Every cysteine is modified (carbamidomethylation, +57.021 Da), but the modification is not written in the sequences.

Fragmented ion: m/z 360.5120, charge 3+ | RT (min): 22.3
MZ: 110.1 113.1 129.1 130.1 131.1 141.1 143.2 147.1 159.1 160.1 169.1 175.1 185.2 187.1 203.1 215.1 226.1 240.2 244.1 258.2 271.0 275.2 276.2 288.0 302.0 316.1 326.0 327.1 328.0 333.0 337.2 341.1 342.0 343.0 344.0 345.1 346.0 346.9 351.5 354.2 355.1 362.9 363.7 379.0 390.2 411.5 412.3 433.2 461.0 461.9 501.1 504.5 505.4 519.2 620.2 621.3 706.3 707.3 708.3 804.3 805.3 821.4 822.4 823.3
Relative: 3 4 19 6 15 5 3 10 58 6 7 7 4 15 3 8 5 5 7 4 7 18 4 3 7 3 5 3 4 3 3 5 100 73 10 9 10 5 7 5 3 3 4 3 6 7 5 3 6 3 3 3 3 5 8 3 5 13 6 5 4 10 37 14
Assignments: y1 +K (147.1), y2 +K (275.2), y3 +D (390.2), y4 +Q(deam) (519.2), y5 +T (620.2), y6 +S (707.3), y7 +D (822.4), b2 +AS (159.1), y1-H2O (129.1), b3-H2O (240.2), a2 (131.1), b7^2+ or y6-NH3^2+ (346.0), y5 13C (621.3), y6 13C (708.3), y7 13C (823.3)
Proposed sequence: ASVDSTQ(deam)DKK, 0.98
Chemical formula: C43H74N12O20
Calculated mass: 1078.5142 Da
Precursor mass error: -0.1 ppm
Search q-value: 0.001
Stretches of unproven order: A1-S2

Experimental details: The protein sample was treated with trypsin for digestion. Method used for fragmentation: HCD. Low-resolution MS/MS; allow 0.5 m/z on fragment masses.